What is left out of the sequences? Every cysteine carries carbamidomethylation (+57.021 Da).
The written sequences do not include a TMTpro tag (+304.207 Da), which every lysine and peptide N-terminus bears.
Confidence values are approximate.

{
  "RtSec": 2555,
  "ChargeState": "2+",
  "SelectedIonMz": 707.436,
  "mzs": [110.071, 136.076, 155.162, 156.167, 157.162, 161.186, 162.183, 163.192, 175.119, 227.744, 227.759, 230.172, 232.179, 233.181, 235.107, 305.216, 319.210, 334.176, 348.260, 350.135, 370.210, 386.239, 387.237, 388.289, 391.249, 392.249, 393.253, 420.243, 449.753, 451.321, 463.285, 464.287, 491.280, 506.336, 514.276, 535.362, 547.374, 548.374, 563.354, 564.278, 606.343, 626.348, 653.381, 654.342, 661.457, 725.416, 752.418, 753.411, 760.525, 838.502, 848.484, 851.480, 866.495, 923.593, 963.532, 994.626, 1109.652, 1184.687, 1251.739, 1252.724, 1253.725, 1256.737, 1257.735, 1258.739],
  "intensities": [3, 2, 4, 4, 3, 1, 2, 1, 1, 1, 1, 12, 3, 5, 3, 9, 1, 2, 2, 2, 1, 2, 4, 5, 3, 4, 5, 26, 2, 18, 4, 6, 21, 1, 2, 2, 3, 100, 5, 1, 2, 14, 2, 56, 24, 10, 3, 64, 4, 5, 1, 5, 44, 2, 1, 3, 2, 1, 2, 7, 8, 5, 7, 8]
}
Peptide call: DAYVLPK
Conf.: 99%
Not ruled out: none
Modified residues: only the fixed ones | Elemental formula: C54[13C]14H110N10[15N]4O17 | Theoretical neutral mass: 1412.8524 Da | Share of listed intensity explained: 75% | Cleavages seen: 6 of 6 | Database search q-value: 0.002 | Order not fixed by the main ion series: none
Marked peaks:
- imm(Y), 136.076
- internal AY, 235.107
- whole tag, 305.216
- internal AYV, 334.176
- a1, 392.249
- b1, 420.243
- y1, 451.321
- a2, 463.285
- b2, 491.280
- y2, 548.374
- a3, 626.348
- b3, 654.342
- y3, 661.457
- a4, 725.416
- b4, 753.411
- y4, 760.525
- a5, 838.502
- b5-H2O, 848.484
- b5, 866.495
- y5, 923.593
- y6, 994.626

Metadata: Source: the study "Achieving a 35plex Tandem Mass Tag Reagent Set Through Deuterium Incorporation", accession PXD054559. The specimen is from Homo sapiens. Sample conditions: material: cells. The peptides come from proteins digested with trypsin. MS2 fragmentation method: HCD.